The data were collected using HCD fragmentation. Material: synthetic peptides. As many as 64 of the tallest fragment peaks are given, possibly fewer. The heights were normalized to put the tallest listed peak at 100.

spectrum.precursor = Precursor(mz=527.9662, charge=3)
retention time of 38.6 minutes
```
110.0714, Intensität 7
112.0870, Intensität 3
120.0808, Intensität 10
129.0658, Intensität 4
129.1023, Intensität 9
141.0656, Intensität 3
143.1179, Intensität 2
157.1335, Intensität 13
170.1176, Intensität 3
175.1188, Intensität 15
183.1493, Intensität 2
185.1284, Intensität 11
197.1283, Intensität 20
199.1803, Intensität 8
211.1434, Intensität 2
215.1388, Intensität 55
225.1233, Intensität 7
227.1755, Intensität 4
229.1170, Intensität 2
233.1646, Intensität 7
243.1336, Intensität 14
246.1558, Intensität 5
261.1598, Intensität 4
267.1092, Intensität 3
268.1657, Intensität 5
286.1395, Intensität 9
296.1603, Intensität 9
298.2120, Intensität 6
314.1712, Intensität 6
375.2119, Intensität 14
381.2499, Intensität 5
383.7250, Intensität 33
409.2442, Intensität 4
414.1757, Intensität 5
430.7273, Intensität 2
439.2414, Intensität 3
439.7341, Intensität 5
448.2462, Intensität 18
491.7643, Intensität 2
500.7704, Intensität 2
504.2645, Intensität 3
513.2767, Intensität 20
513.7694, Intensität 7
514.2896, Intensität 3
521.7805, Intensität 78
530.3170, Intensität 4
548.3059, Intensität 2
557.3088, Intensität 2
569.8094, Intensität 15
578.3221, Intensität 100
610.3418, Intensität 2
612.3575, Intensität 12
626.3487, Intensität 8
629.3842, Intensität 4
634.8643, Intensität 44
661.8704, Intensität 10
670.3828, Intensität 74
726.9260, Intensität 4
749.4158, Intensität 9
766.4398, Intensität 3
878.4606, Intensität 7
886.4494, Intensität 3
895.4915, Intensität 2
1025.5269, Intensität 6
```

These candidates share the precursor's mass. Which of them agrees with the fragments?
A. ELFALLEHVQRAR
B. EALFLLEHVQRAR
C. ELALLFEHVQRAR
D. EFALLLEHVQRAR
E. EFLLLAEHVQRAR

(C)
Matched b and y ions by option: 11 for A, 11 for B, 15 for C, 9 for D and 9 for E.

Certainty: 0.99
Fragment ions: 110.0714 Imm-H, 112.0870 Imm-R-NH3, 120.0808 Imm-F, 157.1335 int LA-CO, 175.1188 y1, 185.1284 int LA, 199.1803 int LL-CO, 215.1388 a2, 225.1233 b2-H2O, 227.1755 int LL, 233.1646 int LF-CO, 243.1336 b2, 246.1558 y2, 261.1598 int LF, 267.1092 int EH, 296.1603 b3-H2O, 298.2120 int LAL, 314.1712 b3, 375.2119 y6-NH3++, 383.7250 y6++, 409.2442 b4-H2O, 414.1757 int FEH, 439.2414 y7-H2O++, 439.7341 y7-NH3++, 448.2462 y7++, 521.7805 y8++, 530.3170 y4, 569.8094 y9-NH3++, 578.3221 y9++, 612.3575 y5-NH3, 626.3487 y10-NH3++, 629.3842 y5, 634.8643 y10++, 661.8704 y11-NH3++, 670.3828 y11++, 726.9260 y12++, 749.4158 y6-NH3, 766.4398 y6, 878.4606 y7-NH3, 895.4915 y7, 1025.5269 y8-NH3